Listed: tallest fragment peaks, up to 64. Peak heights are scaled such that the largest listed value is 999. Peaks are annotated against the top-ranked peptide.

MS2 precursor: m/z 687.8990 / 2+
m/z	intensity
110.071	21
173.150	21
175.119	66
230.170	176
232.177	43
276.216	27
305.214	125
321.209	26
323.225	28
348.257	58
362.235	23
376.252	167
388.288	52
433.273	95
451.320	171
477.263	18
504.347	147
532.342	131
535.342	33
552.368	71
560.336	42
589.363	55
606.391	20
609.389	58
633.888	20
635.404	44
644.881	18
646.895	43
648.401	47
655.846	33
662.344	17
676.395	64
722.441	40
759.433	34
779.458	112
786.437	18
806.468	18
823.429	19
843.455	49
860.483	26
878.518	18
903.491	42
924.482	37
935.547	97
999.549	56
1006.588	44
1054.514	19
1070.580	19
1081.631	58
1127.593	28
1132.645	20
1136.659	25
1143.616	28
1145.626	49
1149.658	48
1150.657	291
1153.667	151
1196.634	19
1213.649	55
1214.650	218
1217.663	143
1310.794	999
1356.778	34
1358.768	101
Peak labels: y1 = 451.320, b1 = 376.252, a3 = 504.347, b3 = 532.342, cleaved tag = 305.214, y5-CH4SO = 779.458, y7-CH4SO = 935.547, b2 = 433.273, y2 = 552.368, b5 = 676.395, a1 = 348.257, y7 = 999.549, b4 = 589.363, y5 = 843.455, a5 = 648.401, y3-CH4SO = 635.404, y4-CH4SO = 722.441, b7 = 924.482, b6-CH4SO = 759.433, y2-NH3 = 535.342, b7-CH4SO = 860.483, b6 = 823.429, y4 = 786.437
Suggested sequence: [+304.2071]-AGVGSM[+15.9949]TK[+304.2071]
Probability: 99%
Modified residues: a TMTpro tag on the N-terminus, oxidation on M6 and a TMTpro tag on K8; Chemical formula: C46[13C]14H105N11[15N]4O18S; Mass error: +0.0 ppm; Backbone bonds with an ion: 7 of 7; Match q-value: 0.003; Source protein: Small ribosomal subunit protein eS19 (Rps19, Q9CZX8); Protein positions: 70-77; Protein's organism: Mus musculus

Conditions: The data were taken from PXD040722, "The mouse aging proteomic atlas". Taxon: Mus musculus. The enzyme used for digestion was trypsin. Data acquired on Orbitrap Fusion Lumos.